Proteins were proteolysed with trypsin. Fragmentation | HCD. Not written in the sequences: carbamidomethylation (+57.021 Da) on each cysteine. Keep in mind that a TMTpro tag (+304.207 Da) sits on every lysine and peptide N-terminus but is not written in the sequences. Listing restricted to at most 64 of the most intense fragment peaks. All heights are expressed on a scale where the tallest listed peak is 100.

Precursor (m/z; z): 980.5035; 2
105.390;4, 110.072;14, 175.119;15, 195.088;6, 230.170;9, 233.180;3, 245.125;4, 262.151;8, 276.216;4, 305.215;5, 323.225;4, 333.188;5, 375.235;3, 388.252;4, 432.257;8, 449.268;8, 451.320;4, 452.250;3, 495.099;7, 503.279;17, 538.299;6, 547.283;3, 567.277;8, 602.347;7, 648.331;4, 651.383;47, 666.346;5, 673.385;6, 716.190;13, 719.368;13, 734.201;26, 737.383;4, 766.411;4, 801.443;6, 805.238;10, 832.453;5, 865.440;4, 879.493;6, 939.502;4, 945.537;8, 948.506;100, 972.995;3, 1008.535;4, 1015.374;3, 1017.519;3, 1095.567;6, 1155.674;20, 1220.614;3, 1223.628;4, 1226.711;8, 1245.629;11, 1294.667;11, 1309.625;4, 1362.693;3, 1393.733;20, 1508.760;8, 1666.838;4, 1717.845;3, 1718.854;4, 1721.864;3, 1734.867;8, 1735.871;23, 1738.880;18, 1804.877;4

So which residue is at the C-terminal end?
Arginine [R].

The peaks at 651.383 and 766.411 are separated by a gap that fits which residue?
Difference 115.028, in line with aspartate (D) (residue mass 115.027).

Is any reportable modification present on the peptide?
Yes. Modification list: oxidation on M1.

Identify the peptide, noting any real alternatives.
1. M[Oxidation]DVAQSELDIYLSR - high

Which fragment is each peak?
mz,ion
175.119,y1
245.125,y2-17
262.151,y2
305.215,intact tag
375.235,y3
452.250,b1
503.279,b2-64
538.299,y4
567.277,b2
602.347,b3-64
648.331,b3-18
651.383,y5
666.346,b3
673.385,b4-64
719.368,b4-18
737.383,b4
766.411,y6
801.443,b5-64
865.440,b5
879.493,y7
948.506,prec-64^2
1008.535,y8
1017.519,b7-64
1095.567,y9
1223.628,y10
1245.629,b9-64
1294.667,y11
1309.625,b9
1393.733,y12
1508.760,y13

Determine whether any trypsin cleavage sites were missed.
No, none.